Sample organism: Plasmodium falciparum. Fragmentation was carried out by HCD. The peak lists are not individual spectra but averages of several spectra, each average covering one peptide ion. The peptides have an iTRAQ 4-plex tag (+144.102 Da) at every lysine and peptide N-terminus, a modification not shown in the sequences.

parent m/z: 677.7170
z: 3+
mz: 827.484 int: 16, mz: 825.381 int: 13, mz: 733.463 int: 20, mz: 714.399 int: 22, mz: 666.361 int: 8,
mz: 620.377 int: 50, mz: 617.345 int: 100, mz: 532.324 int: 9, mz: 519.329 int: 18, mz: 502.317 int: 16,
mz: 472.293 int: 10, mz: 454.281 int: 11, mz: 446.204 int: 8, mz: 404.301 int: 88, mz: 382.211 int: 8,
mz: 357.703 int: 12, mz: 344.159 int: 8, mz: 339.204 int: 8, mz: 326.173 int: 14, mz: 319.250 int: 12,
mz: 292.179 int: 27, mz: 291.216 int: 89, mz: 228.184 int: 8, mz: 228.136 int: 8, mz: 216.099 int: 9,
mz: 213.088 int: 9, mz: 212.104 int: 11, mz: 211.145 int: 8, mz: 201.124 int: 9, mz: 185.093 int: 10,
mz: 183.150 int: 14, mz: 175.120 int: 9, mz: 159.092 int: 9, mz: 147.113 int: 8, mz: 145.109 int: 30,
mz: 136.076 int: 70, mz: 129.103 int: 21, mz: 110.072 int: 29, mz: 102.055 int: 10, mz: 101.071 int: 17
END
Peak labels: b(4) = 617.345 | y(1) = 291.216 | y(2) = 404.301 | y(4) = 620.377 | whole tag = 145.109 | b(1) = 292.179 | b(5) = 714.399 | y(5) = 733.463 | y(3) = 519.329 | Q immonium = 101.071 | b(6) = 827.484 | b(3) = 502.317 | internal PL-CO = 183.150 | internal PLD = 326.173 | internal DP-CO = 185.093 | internal TN = 216.099 | internal DP = 213.088 | internal PIQ = 339.204 | internal PL = 211.145 | internal QTN = 344.159
Matches:
1) FPLDPIQTNQITDLK [very strong]
Chemical formula: C87[13C]6H151N21[15N]2O27; Theoretical neutral mass: 2030.1292 Da; Explained intensity: 67%; Bond coverage: 10 of 14; Order not fixed by the main ion series: P2-L3, Q7-Q10